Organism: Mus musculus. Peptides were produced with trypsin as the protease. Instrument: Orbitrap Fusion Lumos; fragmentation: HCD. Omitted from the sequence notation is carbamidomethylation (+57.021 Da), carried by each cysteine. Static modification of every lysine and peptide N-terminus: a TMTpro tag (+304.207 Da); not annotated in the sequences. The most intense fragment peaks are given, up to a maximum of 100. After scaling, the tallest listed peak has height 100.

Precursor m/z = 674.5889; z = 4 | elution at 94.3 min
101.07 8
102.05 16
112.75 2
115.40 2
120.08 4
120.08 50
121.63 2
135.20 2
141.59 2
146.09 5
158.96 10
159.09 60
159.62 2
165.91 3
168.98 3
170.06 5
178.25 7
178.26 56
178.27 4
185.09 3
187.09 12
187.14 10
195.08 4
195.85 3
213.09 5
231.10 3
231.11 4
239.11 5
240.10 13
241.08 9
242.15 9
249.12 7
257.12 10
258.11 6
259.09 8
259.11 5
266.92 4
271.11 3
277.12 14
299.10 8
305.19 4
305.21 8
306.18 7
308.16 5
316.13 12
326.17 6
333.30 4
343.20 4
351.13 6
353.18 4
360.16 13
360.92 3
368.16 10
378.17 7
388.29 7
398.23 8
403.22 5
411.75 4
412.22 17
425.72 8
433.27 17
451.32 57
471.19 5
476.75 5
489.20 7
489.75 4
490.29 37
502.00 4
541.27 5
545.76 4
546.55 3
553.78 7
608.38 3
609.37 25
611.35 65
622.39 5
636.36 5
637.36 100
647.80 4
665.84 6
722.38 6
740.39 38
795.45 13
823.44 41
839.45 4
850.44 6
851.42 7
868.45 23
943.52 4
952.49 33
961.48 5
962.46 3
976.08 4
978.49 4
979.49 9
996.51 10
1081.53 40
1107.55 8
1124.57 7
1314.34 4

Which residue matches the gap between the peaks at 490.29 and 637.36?
Observed difference: 147.07. Matching residue: phenylalanine (F). Residue mass: 147.07.

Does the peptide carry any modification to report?
Nope.

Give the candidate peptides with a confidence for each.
{"QGFWEEFETLQQQECK": "firm, 99%"}

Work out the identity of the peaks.
101.07 (immonium Q), 102.05 (immonium E), 120.08 (immonium F), 159.09 (immonium W), 213.09 (internal ET-H2O), 231.10 (internal ET), 240.10 (internal QE-H2O), 241.08 (internal EE-H2O), 242.15 (internal LQ), 249.12 (internal EF-CO), 257.12 (internal QQ), 258.11 (internal QE), 259.09 (internal EE), 259.11 (internal EF-H2O), 277.12 (internal EF), 305.21 (tag ion), 306.18 (y2++), 316.13 (internal WE), 343.20 (internal TLQ), 360.16 (internal FET-H2O), 378.17 (internal FET), 425.72 (y4-H2O++), 433.27 (b1), 451.32 (y1), 489.75 (y5-H2O++), 490.29 (b2), 553.78 (y6-H2O++), 609.37 (a3), 611.35 (y2), 637.36 (b3), 722.38 (y3-H2O), 740.39 (y3), 795.45 (a4), 823.44 (b4), 850.44 (y4-H2O), 851.42 (y4-NH3), 868.45 (y4), 952.49 (b5), 978.49 (y5-H2O), 979.49 (y5-NH3), 996.51 (y5), 1081.53 (b6), 1107.55 (y6-NH3), 1124.57 (y6)

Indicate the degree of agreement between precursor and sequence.
We calculate m/z 674.5884, so the error is +0.7 ppm.

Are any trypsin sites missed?
Zero missed sites.